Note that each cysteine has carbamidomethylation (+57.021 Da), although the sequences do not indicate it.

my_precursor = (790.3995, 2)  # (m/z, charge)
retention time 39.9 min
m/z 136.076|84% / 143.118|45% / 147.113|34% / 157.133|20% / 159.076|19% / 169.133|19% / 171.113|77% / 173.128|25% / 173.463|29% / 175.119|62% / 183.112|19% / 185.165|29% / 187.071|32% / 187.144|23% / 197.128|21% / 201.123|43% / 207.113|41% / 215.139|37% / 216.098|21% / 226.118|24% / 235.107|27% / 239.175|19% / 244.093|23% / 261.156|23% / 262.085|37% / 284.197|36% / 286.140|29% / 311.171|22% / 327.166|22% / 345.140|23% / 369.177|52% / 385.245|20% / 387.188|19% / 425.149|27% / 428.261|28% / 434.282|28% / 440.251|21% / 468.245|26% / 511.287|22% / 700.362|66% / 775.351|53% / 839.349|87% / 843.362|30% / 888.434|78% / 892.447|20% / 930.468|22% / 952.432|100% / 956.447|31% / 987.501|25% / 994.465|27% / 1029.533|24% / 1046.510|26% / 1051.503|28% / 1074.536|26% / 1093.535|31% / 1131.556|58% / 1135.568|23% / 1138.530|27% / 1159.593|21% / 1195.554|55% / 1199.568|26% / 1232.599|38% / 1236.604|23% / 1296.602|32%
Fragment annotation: [(175.119, "y1 +R"), (839.349, "y7"), (952.432, "y8 +L"), (1051.503, "y9 +V"), (1138.530, "y10 +S"), (1195.554, "y11 +G"), (1296.602, "y12 +T"), (171.113, "b2 +VA"), (284.197, "b3 +L"), (385.245, "b4 +T"), (775.351, "y7-CH4SO"), (888.434, "y8-CH4SO"), (987.501, "y9-CH4SO"), (1074.536, "y10-CH4SO"), (1131.556, "y11-CH4SO"), (1232.599, "y12-CH4SO"), (511.287, "b6-H2O"), (143.118, "a2")]
Best hit: VALTGSVLSNNAM[+15.9949]MR - 0.50 / VALTGSVLSNNAMM[+15.9949]R - 0.45
Measured neutral mass: 1578.784 Da

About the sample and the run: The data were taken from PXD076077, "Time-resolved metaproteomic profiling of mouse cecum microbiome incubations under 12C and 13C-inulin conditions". Mouse cecal microbial communities were incubated anaerobically in diluted medium with inulin, either unlabeled or uniformly 13C-labeled, to trace substrate assimilation into proteins by proteomic stable isotope probing. Samples were taken over a 24-hour time course (0–24 h) with biological replicates and analysed by label-free metaproteomics. Protease for the digest: trypsin. Instrument: Orbitrap Fusion; fragmentation: HCD.